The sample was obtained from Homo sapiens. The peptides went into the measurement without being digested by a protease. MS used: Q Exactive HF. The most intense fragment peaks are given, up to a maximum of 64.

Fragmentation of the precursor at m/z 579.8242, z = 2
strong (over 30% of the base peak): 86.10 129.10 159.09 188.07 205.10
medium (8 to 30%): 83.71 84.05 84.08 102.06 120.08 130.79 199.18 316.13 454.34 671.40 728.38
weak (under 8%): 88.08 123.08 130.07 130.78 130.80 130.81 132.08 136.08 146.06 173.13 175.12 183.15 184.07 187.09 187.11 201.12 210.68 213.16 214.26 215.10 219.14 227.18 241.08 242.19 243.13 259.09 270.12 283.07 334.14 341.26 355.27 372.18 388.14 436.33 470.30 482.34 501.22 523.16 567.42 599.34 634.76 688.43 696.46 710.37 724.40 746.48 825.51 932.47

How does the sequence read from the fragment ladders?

Since the precursor at m/z 579.8242 has charge 2+, its neutral mass is 1157.634 Da.

Start at 19.018 (water plus a proton) and follow the y series from the C-terminus:
y1 205.10: +186.08 = W
y2 334.14: +129.04 = E
y? 932.47: +598.33 = a stretch of undetermined residues
What is left from the last y ion to MH+: 226.17 = possibly L/I + L/I

b series | from N-terminus | start H+ (1.007):
b2 227.18: +226.17 = possibly L/I + L/I
b3 355.27: +128.09 = K
b4 454.34: +99.07 = V
b5 567.42: +113.08 = L/I
b6 696.46: +129.04 = E
b7 825.51: +129.05 = E
Interval from the last b ion to the full peptide (MH+ less H2O): 315.12 = possibly E + W

Putting the steps together: {226.17}KVLEEEW. This is not a full sequence. Leu and Ile weigh the same, so both are written L.

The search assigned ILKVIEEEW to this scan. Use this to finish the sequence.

226.17: IL, 226.168 by calculation
Peptide mass: 1157.633 Da (calculated).

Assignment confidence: 0.99
Peak identities: 84.05 (imm E-H2O); 84.08 (imm K-NH3); 86.10 (imm L/I); 102.06 (imm E); 159.09 (imm W); 187.09 (y1-H2O); 199.18 (a2); 205.10 (y1); 227.18 (b2); 316.13 (y2-H2O); 334.14 (y2); 341.26 (internal LKV); 355.27 (b3); 372.18 (internal IEE); 388.14 (internal EEE); 436.33 (b4-H2O); 454.34 (b4); 470.30 (internal KVIE); 501.22 (internal IEEE); 567.42 (b5); 696.46 (b6); 825.51 (b7); 932.47 (y7)